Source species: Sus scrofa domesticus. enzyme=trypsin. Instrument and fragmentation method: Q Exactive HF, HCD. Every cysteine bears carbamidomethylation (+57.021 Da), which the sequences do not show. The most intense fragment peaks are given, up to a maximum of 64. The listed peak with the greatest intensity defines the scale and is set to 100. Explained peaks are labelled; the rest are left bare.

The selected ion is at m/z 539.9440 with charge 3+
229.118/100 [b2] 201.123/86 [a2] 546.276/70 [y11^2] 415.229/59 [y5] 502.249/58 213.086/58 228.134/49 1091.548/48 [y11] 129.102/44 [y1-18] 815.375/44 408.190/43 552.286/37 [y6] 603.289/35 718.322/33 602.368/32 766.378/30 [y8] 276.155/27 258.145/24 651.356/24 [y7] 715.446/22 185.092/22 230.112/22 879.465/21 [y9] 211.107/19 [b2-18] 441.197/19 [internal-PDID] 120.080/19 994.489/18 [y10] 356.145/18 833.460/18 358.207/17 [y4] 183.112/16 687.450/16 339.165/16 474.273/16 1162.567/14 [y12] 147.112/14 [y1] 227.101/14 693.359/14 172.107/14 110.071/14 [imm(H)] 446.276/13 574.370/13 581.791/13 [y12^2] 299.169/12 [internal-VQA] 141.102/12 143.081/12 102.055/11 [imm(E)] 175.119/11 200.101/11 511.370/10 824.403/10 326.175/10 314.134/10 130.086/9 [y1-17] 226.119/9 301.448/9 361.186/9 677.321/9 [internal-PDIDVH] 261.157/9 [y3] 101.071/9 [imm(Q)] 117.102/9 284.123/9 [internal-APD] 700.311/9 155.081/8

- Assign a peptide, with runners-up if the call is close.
  VEVQAPDIDVHGPGGK
Reliability: almost certain, 99%
Also possible: none

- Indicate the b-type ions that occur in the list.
  b2.

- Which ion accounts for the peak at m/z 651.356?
  m/z 651.356 is y7: the last 7 residues (VHGPGGK), charge 1+.

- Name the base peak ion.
  At m/z 229.118 the ion is b2, which denotes the first 2 residues (VE), charge 1+.